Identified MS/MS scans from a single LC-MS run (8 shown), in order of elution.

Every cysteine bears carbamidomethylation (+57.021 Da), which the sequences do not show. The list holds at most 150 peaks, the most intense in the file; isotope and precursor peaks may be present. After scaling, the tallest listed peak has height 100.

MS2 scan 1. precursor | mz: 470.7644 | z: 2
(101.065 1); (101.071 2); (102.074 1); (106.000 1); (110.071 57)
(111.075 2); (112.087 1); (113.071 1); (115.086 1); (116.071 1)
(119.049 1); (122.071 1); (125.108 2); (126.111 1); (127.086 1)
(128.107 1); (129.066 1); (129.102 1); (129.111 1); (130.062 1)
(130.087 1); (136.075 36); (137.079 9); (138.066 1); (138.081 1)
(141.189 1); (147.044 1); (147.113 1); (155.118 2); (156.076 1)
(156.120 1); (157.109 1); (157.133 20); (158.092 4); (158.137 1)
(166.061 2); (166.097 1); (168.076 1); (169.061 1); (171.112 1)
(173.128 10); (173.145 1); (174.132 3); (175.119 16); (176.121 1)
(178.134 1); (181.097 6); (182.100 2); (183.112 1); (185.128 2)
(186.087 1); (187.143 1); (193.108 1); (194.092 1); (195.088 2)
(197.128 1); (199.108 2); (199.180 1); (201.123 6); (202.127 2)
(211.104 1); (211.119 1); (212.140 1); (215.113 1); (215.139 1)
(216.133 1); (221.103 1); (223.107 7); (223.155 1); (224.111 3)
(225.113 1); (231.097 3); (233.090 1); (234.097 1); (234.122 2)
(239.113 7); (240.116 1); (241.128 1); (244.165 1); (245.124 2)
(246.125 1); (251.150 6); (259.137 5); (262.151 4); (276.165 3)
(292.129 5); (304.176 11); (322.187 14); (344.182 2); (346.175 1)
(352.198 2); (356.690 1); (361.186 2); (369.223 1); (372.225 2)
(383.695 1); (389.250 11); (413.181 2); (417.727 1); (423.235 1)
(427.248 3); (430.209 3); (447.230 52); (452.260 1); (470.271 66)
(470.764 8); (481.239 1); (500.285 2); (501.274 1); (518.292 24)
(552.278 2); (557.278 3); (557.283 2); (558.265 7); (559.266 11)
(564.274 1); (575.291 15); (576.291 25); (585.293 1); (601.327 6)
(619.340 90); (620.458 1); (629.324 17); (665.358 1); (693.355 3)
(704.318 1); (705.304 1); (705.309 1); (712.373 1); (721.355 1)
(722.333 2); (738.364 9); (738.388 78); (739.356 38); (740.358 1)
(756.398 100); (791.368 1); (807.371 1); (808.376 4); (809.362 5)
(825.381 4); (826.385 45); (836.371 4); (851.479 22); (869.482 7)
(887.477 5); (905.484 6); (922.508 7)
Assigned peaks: 110.071 (immonium H), 111.075 (immonium H isotope), 112.087 (immonium R-NH3), 157.109 (y1-H2O), 157.133 (a2), 158.092 (y1-NH3), 158.137 (a2 isotope), 175.119 (y1), 176.121 (y1 isotope), 185.128 (b2), 187.143 (internal IT-CO), 197.128 (internal IT-H2O), 211.119 (internal HT-CO), 215.139 (internal IT), 221.103 (internal HT-H2O), 223.155 (internal LH-CO), 231.097 (internal TE), 239.113 (internal HT), 240.116 (internal HT isotope), 251.150 (internal LH), 259.137 (y2-NH3), 276.165 (y2), 304.176 (b3-H2O), 322.187 (b3), 344.182 (internal TEI), 352.198 (internal LHT), 372.225 (y3-NH3), 389.250 (y3), 423.235 (b4), 470.764 (parent^2+), 481.239 (internal LHTE), 500.285 (y4-H2O), 518.292 (y4), 552.278 (b5), 601.327 (y5-H2O), 619.340 (y5), 665.358 (b6), 738.388 (y6-H2O), 756.398 (y6), 851.479 (y7-H2O), 869.482 (y7)
Best candidate: ALHTEITR
How sure: near certain, 99%
Could also be: n/a
Mods: none

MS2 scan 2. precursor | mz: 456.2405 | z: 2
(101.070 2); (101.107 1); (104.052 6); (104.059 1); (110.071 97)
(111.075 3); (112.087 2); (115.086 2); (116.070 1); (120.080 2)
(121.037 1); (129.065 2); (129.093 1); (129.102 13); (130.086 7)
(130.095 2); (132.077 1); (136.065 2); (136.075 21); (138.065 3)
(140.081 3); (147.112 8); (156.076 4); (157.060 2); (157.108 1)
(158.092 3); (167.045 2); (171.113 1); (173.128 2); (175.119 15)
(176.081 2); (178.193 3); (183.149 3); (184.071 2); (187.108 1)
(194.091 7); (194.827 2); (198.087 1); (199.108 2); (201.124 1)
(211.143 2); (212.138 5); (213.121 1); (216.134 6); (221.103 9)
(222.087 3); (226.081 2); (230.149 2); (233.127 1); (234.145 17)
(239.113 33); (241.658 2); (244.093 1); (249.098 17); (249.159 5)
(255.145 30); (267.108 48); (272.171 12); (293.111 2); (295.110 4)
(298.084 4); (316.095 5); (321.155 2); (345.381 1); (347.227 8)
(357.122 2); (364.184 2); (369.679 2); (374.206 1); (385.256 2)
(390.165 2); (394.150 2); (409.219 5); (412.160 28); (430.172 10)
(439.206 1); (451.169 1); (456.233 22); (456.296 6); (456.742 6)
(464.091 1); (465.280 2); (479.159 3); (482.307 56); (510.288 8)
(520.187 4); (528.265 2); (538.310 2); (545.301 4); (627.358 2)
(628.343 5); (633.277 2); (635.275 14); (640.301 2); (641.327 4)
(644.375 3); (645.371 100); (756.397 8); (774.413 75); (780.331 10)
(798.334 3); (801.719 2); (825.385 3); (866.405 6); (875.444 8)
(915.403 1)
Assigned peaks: 110.071 (immonium H), 111.075 (immonium H isotope), 112.087 (immonium R-NH3), 136.075 (immonium Y), 157.108 (y1-H2O), 158.092 (y1-NH3), 175.119 (y1), 183.149 (internal PL-CO), 211.143 (internal PL), 239.113 (a2), 241.658 (y4^2+), 249.098 (b2-H2O), 255.145 (y2-NH3), 267.108 (b2), 272.171 (y2), 293.111 (internal EY), 374.206 (internal YPL), 385.256 (y3), 390.165 (internal EYP), 412.160 (b3-H2O), 430.172 (b3), 465.280 (y4-NH3), 482.307 (y4), 628.343 (y5-NH3), 645.371 (y5), 756.397 (y6-H2O), 774.413 (y6)
Best candidate: HEYPLPR
How sure: near certain, 99%
Could also be: n/a
Mods: none

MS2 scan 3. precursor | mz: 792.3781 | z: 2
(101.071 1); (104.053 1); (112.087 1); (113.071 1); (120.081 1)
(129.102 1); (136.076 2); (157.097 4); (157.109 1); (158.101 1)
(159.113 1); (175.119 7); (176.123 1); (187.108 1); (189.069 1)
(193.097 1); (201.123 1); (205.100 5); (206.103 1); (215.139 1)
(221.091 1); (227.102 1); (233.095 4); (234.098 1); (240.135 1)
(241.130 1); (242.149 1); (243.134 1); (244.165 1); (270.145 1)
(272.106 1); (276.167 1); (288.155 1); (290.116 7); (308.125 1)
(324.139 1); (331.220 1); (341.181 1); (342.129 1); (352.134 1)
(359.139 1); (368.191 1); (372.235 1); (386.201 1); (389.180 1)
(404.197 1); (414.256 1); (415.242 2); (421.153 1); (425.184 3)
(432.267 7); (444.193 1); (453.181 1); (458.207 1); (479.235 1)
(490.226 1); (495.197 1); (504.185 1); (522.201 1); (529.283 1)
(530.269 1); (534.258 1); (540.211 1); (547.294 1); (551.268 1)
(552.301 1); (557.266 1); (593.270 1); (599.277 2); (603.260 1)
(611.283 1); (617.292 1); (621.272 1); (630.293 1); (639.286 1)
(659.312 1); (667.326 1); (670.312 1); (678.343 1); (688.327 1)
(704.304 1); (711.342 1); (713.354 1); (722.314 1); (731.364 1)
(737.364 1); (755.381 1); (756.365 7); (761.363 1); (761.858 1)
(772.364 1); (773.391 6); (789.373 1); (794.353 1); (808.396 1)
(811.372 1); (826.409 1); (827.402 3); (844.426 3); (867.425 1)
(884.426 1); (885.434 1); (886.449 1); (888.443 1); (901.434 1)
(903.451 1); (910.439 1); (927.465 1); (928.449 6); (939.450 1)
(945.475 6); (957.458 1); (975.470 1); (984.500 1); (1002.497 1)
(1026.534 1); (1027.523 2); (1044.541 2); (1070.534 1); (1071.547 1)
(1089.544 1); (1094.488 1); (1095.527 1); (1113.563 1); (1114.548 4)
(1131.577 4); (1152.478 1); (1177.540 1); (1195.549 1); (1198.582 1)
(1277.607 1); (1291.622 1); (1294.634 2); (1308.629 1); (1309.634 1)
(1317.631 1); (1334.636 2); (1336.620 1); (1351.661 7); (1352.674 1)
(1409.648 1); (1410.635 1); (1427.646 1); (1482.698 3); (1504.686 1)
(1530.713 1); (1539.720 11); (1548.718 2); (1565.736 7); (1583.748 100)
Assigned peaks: 104.053 (immonium M), 112.087 (immonium R-NH3), 136.076 (immonium Y), 157.109 (y1-H2O), 159.113 (internal SV-CO), 175.119 (y1), 176.123 (y1 isotope), 187.108 (internal SV), 189.069 (internal MG), 193.097 (internal GY-CO), 201.123 (internal VT), 205.100 (a2), 206.103 (a2 isotope), 221.091 (internal GY), 227.102 (internal PE), 233.095 (b2), 234.098 (b2 isotope), 270.145 (internal TAP), 272.106 (b3-H2O), 288.155 (internal SVT), 290.116 (b3), 308.125 (internal GYS), 331.220 (y2), 342.129 (internal PED), 352.134 (internal MGY), 414.256 (y3-H2O), 415.242 (y3-NH3), 425.184 (a4), 432.267 (y3), 453.181 (b4), 522.201 (b5-H2O), 529.283 (y4-H2O), 530.269 (y4-NH3), 540.211 (b5), 547.294 (y4), 599.277 (internal PEDTR), 611.283 (a6), 621.272 (b6-H2O), 639.286 (b6), 659.312 (y5-NH3), 667.326 (y12-H2O^2+), 722.314 (b7-H2O), 755.381 (y6-H2O), 756.365 (y6-NH3), 773.391 (y6), 811.372 (b8), 826.409 (y7-H2O), 827.402 (y7-NH3), 844.426 (y7), 927.465 (y8-H2O), 928.449 (y8-NH3), 945.475 (y8), 1026.534 (y9-H2O), 1027.523 (y9-NH3), 1044.541 (y9), 1113.563 (y10-H2O), 1114.548 (y10-NH3), 1131.577 (y10), 1152.478 (b11), 1277.607 (y11-NH3), 1294.634 (y11), 1334.636 (y12-NH3), 1351.661 (y12), 1352.674 (y12 isotope), 1482.698 (y13), 1583.748 (parent)
Best candidate: TMGYSVTAPEDTRR
How sure: near certain, 99%
Could also be: n/a
Mods: none

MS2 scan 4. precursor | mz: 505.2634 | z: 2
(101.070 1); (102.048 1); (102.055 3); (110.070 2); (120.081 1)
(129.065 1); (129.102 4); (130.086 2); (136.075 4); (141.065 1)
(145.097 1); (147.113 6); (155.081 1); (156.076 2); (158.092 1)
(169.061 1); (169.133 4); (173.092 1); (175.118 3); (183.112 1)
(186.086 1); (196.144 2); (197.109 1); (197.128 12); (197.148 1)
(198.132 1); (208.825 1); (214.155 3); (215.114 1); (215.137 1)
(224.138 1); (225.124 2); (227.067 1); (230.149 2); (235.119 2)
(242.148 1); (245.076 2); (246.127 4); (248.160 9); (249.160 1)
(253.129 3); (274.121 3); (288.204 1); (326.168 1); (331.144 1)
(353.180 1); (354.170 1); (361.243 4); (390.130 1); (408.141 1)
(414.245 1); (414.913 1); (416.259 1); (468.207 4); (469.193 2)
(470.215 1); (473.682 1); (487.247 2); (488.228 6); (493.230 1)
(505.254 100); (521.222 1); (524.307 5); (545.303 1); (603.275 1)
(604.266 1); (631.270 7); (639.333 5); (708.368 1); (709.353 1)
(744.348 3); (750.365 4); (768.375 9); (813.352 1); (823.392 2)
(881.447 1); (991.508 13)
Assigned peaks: 101.070 (a1), 102.055 (immonium E), 129.102 (y1-H2O), 130.086 (y1-NH3), 136.075 (immonium Y), 147.113 (y1), 197.128 (internal LT-H2O), 198.132 (internal LT-H2O isotope), 214.155 (a2), 215.137 (internal LT), 224.138 (b2-H2O), 225.124 (b2-NH3), 227.067 (internal ED-H2O), 230.149 (y2-H2O), 242.148 (b2), 245.076 (internal ED), 248.160 (y2), 353.180 (b3-H2O), 354.170 (b3-NH3), 361.243 (y3), 390.130 (internal EDY-H2O), 408.141 (internal EDY), 468.207 (b4-H2O), 469.193 (b4-NH3), 493.230 (internal DYLT), 521.222 (internal LEDY), 524.307 (y4), 631.270 (b5-H2O), 639.333 (y5), 744.348 (b6-H2O), 750.365 (y6-H2O), 768.375 (y6)
Best candidate: QLEDYLTK
How sure: near certain, 99%
Could also be: n/a
Mods: none

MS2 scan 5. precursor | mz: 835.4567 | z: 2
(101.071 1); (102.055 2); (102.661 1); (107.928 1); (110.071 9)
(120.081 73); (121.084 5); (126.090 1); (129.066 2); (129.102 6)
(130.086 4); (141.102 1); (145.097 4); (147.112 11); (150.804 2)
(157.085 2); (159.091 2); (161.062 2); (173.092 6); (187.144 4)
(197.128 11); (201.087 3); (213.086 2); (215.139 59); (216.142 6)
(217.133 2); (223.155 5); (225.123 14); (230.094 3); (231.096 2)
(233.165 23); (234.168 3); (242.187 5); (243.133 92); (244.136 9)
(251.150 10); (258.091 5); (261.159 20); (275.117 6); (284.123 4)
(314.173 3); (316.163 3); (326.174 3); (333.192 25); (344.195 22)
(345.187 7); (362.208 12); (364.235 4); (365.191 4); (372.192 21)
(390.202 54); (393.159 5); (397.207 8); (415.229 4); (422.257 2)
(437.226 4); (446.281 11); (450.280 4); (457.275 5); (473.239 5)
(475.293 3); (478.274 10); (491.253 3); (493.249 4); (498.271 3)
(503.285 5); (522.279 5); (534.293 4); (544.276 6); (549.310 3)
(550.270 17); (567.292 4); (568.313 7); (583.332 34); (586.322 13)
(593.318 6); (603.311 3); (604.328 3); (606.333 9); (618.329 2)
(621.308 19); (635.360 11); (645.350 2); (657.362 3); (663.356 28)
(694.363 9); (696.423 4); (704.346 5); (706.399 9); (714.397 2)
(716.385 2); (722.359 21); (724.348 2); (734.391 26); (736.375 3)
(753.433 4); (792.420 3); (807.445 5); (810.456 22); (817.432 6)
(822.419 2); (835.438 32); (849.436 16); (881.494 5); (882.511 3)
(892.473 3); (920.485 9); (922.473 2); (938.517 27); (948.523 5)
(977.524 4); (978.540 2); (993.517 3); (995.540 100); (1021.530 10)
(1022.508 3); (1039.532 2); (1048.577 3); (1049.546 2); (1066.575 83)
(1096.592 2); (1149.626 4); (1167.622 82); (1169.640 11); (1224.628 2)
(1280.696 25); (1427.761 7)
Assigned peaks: 101.071 (internal AG-CO), 102.055 (a1), 110.071 (immonium H), 120.081 (immonium F), 121.084 (immonium F isotope), 129.066 (internal AG), 129.102 (y1-H2O), 130.086 (y1-NH3), 145.097 (internal TA-CO), 147.112 (y1), 159.091 (immonium W), 173.092 (internal TA), 215.139 (a2), 216.142 (a2 isotope), 223.155 (internal LH-CO), 225.123 (b2-H2O), 233.165 (internal LF-CO), 234.168 (internal LF-CO isotope), 243.133 (b2), 244.136 (b2 isotope), 251.150 (internal LH), 261.159 (internal LF), 316.163 (y2-NH3), 333.192 (y2), 362.208 (a3), 364.235 (internal LHL), 365.191 (internal GGLH), 372.192 (b3-H2O), 390.202 (b3), 437.226 (internal HLW), 446.281 (y3), 475.293 (a4), 498.271 (y10^2+), 503.285 (b4), 583.332 (y4), 586.322 (b5-H2O), 604.328 (b5), 657.362 (b6-H2O), 696.423 (y5), 714.397 (y14^2+), 753.433 (y6), 810.456 (y7), 881.494 (y8), 938.517 (y9), 995.540 (y10), 1049.546 (y11-NH3), 1066.575 (y11), 1149.626 (y12-H2O), 1167.622 (y12), 1224.628 (b13), 1280.696 (y13), 1427.761 (y14)
Best candidate: ELFLTAGGAGGLHLWK
How sure: near certain, 99%
Could also be: n/a
Mods: none

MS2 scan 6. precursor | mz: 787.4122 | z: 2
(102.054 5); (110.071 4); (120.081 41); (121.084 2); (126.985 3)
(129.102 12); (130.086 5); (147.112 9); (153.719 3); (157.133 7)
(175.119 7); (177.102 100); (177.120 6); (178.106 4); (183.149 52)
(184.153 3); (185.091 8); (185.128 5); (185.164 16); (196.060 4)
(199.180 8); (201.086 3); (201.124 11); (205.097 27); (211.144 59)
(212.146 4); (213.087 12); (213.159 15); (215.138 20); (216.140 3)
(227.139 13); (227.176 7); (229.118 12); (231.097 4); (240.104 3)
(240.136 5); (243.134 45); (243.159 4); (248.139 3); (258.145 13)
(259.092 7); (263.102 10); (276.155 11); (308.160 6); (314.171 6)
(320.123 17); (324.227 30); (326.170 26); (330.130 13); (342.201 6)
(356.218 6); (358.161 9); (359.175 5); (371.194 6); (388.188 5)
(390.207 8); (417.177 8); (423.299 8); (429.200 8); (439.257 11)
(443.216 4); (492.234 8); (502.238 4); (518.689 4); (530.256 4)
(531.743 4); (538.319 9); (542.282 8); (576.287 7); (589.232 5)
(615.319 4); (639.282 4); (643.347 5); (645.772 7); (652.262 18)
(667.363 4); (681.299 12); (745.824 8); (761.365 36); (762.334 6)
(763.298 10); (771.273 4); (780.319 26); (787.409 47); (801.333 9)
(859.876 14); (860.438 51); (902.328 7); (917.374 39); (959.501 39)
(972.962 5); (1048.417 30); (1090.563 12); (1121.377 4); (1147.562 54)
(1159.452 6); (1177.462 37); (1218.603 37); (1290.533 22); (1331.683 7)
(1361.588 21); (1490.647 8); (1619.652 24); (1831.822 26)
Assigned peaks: 102.054 (immonium E), 175.119 (y1), 215.138 (a2), 216.140 (a2 isotope), 243.134 (b2), 314.171 (internal EIA), 356.218 (b3), 359.175 (internal AGMV), 371.194 (internal EIAG), 390.207 (y4), 576.287 (y5), 615.319 (b6), 761.365 (y7), 787.409 (parent^2+), 860.438 (y8), 959.501 (y9), 1090.563 (y10), 1147.562 (y11), 1218.603 (y12), 1331.683 (y13)
Best candidate: LEIAGMVVGQWAGSR
How sure: near certain, 99%
Could also be: n/a
Mods: none

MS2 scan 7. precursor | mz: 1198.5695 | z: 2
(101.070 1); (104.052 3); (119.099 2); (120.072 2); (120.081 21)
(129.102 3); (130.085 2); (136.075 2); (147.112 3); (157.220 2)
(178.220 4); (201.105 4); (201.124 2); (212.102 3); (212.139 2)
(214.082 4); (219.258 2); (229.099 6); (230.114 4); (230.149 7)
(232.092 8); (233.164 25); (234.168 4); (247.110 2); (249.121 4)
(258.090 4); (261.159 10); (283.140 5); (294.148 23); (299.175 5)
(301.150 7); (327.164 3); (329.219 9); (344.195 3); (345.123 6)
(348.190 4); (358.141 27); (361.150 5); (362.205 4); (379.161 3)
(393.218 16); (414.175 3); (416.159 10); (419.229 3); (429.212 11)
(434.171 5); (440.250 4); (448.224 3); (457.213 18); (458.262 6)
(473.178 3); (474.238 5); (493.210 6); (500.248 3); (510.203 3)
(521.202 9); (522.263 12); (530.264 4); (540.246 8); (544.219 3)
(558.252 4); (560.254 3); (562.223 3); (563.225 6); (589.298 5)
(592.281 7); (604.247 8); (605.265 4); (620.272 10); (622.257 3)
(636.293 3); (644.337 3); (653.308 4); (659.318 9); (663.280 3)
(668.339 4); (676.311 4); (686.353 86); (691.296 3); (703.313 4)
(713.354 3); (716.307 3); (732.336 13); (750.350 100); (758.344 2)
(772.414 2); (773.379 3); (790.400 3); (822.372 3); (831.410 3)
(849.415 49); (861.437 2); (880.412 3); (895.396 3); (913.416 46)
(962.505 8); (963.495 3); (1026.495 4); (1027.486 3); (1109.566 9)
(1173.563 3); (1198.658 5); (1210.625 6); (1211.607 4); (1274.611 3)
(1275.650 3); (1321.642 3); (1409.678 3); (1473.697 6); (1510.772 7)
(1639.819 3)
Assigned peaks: 101.070 (immonium Q), 104.052 (immonium M), 120.081 (immonium F), 129.102 (y1-H2O), 130.085 (y1-NH3), 136.075 (immonium Y), 147.112 (y1), 212.102 (internal GAT-H2O), 214.082 (internal SGS-H2O), 230.114 (internal GAT), 230.149 (y2-CH4SO), 232.092 (internal SGS), 233.164 (a2), 234.168 (a2 isotope), 261.159 (b2), 283.140 (internal TAQ-H2O), 294.148 (y2), 301.150 (internal TAQ), 329.219 (y3-CH4SO), 344.195 (internal TFI-H2O), 348.190 (b3), 358.141 (internal PME), 362.205 (internal TFI), 393.218 (y3), 457.213 (internal PMEV), 458.262 (y4-CH4SO), 474.238 (b5-H2O), 521.202 (internal YPME), 522.263 (y4), 589.298 (y5-CH4SO), 604.247 (internal PMEVM[Oxidation]), 605.265 (b6-H2O), 676.311 (b7-H2O), 686.353 (y6-CH4SO), 732.336 (y6-H2O), 750.350 (y6), 822.372 (b9), 849.415 (y7-CH4SO), 895.396 (y7-H2O), 913.416 (y7), 962.505 (y8-CH4SO), 1026.495 (y8), 1109.566 (y9-CH4SO), 1173.563 (y9), 1274.611 (y10), 1473.697 (y12)
Best candidate: FISGSMAGATAQTFIYPMEVM[Oxidation]K
How sure: near certain, 99%
Could also be: n/a
Mods: oxidation on M21

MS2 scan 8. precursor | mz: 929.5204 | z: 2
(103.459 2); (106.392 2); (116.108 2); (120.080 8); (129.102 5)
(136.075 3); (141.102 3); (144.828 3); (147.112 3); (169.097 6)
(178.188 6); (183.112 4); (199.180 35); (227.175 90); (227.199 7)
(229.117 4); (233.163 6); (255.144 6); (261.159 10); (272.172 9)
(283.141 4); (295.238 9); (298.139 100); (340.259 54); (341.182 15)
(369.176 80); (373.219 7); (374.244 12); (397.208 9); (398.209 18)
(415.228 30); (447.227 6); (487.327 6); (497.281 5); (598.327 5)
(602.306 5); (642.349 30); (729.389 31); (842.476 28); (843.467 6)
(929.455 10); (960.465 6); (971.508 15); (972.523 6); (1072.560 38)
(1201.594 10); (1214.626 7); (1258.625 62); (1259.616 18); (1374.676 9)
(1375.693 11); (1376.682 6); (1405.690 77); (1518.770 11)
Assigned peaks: 120.080 (immonium F), 199.180 (a2), 227.175 (b2), 233.163 (internal LF-CO), 255.144 (y2-NH3), 261.159 (internal LF), 272.172 (y2), 340.259 (b3), 373.219 (y3), 374.244 (internal LLF), 447.227 (internal LFGE), 487.327 (internal LLLF), 642.349 (y6), 729.389 (y7), 842.476 (y8), 971.508 (y9), 1072.560 (y10), 1201.594 (y11), 1258.625 (y12), 1405.690 (y13), 1518.770 (y14)
Best candidate: ILLLFGETELSPTATPR
How sure: near certain, 99%
Could also be: n/a
Mods: none

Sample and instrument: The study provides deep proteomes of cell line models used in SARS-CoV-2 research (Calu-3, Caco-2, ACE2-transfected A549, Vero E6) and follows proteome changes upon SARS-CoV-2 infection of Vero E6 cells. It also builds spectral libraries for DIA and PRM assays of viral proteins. Enzyme used for proteolysis: trypsin. The mass spectrometer was Orbitrap Fusion Lumos.